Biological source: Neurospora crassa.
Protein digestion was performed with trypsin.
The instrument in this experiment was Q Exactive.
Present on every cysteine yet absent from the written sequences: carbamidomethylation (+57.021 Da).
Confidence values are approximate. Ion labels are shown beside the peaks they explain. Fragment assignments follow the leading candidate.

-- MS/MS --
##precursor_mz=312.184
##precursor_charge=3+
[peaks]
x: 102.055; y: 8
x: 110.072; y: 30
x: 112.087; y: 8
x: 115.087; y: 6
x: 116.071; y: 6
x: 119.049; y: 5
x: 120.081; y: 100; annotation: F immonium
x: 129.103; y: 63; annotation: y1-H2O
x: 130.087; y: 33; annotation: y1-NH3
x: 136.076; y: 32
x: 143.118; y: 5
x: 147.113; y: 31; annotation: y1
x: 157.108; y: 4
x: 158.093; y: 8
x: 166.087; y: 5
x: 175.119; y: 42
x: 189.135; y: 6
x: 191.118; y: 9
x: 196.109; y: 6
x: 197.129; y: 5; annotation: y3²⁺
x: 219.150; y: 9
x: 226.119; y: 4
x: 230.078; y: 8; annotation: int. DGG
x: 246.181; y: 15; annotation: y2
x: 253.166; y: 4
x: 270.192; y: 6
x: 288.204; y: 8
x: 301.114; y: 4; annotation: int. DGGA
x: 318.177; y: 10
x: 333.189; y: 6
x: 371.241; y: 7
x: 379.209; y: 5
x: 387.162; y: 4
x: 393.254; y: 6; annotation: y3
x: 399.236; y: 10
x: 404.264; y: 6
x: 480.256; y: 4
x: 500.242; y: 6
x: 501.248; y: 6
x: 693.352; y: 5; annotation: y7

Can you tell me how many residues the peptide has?
The peptide has 9 residues.

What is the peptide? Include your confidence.
  LKDGGAFVK - 99%

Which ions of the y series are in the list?
y1, y2, y3 and y7.

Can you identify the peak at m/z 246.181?
Identity of m/z 246.181: y2 - the last 2 residues (VK), charge 1+.

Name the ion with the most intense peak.
The m/z 120.081 peak is F immonium, meaning the immonium ion of phenylalanine.

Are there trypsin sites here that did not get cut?
1 missed, following K2.